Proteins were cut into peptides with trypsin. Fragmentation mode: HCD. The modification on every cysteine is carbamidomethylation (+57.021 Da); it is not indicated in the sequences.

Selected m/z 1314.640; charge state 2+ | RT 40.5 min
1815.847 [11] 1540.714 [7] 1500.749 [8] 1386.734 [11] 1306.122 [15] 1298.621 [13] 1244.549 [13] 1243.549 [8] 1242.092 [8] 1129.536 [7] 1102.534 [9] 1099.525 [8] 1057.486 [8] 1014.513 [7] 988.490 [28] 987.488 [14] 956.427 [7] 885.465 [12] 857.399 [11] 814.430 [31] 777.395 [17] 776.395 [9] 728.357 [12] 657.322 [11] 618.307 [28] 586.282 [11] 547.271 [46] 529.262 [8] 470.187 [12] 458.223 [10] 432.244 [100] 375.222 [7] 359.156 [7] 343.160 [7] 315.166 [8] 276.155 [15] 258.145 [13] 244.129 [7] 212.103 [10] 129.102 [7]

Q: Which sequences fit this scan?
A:
* KDDVQAAEAEAN[+0.9840]KKDEAPVADGVEK [99%]

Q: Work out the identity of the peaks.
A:
432.244: y(4)
547.271: y(5)
814.430: y(8)
618.307: y(6)
777.395: y(15)-H2O^2+
1306.122: parent-NH3^2+
276.155: y(2)
258.145: y(2)-H2O
728.357: b(7)
885.465: y(9)
857.399: b(8)
586.282: b(5)
657.322: b(6)
458.223: b(4)
529.262: y(5)-H2O
315.166: internal AN[+0.9840]K
1057.486: b(10)
1243.549: b(12)
1500.749: y(14)
129.102: y(1)-H2O
1129.536: y(11)
359.156: b(3)
343.160: internal DVQ
244.129: b(2)
1014.513: y(10)
375.222: y(3)

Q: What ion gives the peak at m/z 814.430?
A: m/z 814.430, ion y(8), the last 8 residues (PVADGVEK), charge 1+.

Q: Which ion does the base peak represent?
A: m/z: 432.244 | Ion: y(4) | Description: the last 4 residues (GVEK), charge 1+

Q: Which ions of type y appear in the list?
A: y2, y3, y4, y5, y6, y8, y9, y10, y11 and y14.

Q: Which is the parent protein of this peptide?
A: Neuromodulin (GAP43, P17677), residues 56 to 80.